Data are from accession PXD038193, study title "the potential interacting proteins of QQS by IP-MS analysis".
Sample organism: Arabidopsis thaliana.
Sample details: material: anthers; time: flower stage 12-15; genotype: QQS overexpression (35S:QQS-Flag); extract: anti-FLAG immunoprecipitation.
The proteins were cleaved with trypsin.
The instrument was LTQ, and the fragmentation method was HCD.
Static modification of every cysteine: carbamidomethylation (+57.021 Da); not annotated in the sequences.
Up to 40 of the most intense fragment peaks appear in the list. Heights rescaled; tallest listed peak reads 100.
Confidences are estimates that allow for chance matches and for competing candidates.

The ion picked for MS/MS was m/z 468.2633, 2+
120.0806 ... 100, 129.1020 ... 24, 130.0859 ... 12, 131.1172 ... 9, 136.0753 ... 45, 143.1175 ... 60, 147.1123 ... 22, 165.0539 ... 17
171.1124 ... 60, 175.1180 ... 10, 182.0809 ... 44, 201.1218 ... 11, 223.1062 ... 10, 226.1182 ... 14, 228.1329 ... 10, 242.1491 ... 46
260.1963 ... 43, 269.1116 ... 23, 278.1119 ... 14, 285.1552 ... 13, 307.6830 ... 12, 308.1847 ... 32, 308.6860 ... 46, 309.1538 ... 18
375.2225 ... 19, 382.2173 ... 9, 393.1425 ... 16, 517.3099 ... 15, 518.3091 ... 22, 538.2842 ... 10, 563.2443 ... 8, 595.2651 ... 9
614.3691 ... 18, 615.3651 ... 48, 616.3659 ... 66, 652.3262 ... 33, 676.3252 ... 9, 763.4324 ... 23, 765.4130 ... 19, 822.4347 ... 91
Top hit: LNGIYDIK, very high, 99%
Chemical formula: C43H70N10O13; Theoretical neutral mass: 934.5124 Da; Error: -0.4 ppm; Precursor neutral mass: 934.512 Da
Assigned peaks: 822.4347 is y7; 136.0753 is Imm-Y; 260.1963 is y2; 129.1020 is y1-H2O; 147.1123 is y1; 375.2225 is y3; 285.1552 is b3; 130.0859 is y1-NH3; 538.2842 is y4; 228.1329 is b2; 676.3252 is b6